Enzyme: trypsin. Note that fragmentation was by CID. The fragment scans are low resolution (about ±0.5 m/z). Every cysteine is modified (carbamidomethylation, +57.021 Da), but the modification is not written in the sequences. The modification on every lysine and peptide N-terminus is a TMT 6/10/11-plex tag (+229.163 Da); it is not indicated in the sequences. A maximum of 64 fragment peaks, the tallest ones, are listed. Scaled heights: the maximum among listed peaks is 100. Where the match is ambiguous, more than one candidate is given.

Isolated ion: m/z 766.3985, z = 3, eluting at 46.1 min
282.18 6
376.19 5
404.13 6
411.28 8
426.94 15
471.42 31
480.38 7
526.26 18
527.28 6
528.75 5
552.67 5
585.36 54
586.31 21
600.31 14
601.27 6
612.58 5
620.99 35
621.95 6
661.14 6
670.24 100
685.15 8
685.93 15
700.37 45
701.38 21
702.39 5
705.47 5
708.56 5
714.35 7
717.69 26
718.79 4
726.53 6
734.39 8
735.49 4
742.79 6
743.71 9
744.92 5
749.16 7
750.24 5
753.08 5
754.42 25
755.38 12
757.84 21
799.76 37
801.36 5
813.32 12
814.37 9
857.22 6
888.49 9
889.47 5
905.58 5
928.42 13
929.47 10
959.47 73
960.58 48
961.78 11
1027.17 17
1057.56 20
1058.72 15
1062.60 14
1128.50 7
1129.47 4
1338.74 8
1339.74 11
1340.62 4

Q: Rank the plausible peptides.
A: SSPVNSSAPLAEDIDPELAR [almost certain, 99%]

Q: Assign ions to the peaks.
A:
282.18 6 ?
376.19 5 a2
404.13 6 b2
411.28 8 ?
426.94 15 ?
471.42 31 ?
480.38 7 ?
526.26 18 ?
527.28 6 ?
528.75 5 ?
552.67 5 ?
585.36 54 y5 or b10++
586.31 21 ?
600.31 14 b4
601.27 6 b4 M+1
612.58 5 ?
620.99 35 b11++
621.95 6 ?
661.14 6 ?
670.24 100 y12++
685.15 8 ?
685.93 15 ?
700.37 45 y6
701.38 21 y6 M+1
702.39 5 ?
705.47 5 y13++
708.56 5 ?
714.35 7 b5
717.69 26 ?
718.79 4 ?
726.53 6 ?
734.39 8 ?
735.49 4 ?
742.79 6 b13++
743.71 9 ?
744.92 5 ?
749.16 7 y14++
750.24 5 ?
753.08 5 ?
754.42 25 ?
755.38 12 ?
757.84 21 ?
799.76 37 b14++
801.36 5 b6
813.32 12 y7
814.37 9 ?
857.22 6 ?
888.49 9 b7
889.47 5 b7 M+1
905.58 5 b16++
928.42 13 y8
929.47 10 ?
959.47 73 b8
960.58 48 b8 M+1
961.78 11 ?
1027.17 17 ?
1057.56 20 y9
1058.72 15 y9 M+1
1062.60 14 ?
1128.50 7 y10
1129.47 4 y10 M+1
1338.74 8 y12
1339.74 11 ?
1340.62 4 ?

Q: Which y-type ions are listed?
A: y6, y7, y8, y9, y10, y12, y13 and y14.

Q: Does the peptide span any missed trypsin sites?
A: Missed sites: 0.

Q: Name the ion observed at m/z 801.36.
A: The peak at m/z 801.36 is the ion b6, which here means the first 6 residues (SSPVNS), charge 1+.